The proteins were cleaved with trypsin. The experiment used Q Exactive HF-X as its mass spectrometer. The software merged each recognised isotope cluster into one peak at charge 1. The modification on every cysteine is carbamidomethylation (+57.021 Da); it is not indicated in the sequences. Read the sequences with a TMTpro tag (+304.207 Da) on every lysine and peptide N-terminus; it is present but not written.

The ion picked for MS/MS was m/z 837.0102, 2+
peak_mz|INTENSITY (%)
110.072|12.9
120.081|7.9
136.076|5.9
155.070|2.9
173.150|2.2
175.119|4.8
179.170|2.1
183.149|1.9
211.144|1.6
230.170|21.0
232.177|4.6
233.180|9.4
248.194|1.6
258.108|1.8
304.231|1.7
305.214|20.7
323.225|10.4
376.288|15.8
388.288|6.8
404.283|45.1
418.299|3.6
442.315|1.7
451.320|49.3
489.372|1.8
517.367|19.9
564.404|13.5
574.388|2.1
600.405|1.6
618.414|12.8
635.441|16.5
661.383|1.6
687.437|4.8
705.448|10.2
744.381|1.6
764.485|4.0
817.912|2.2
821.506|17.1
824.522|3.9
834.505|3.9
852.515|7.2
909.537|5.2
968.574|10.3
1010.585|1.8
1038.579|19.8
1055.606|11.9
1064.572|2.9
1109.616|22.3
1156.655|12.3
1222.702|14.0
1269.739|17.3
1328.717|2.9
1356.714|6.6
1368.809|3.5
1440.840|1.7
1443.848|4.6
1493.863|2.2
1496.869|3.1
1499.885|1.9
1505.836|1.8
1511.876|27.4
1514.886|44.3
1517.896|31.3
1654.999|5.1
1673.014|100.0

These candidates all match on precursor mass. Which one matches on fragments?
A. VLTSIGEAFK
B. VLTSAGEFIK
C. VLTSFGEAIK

C; VLTSFGEAIK. Matching b and y ions: 10 for A, 12 for B and 18 for C.

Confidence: 99%
Peak assignments:
- imm. F, 120.081
- int GEA, 258.108
- cleaved tag, 305.214
- a1, 376.288
- b1, 404.283
- y1, 451.320
- a2, 489.372
- b2, 517.367
- y2, 564.404
- b3-H2O, 600.405
- b3, 618.414
- y3, 635.441
- b4-H2O, 687.437
- b4, 705.448
- y4, 764.485
- y5, 821.506
- a5, 824.522
- b5-H2O, 834.505
- b5, 852.515
- b6, 909.537
- y6, 968.574
- a7, 1010.585
- b7, 1038.579
- y7, 1055.606
- b8, 1109.616
- y8, 1156.655
- b9, 1222.702
- y9, 1269.739
- prec, 1673.014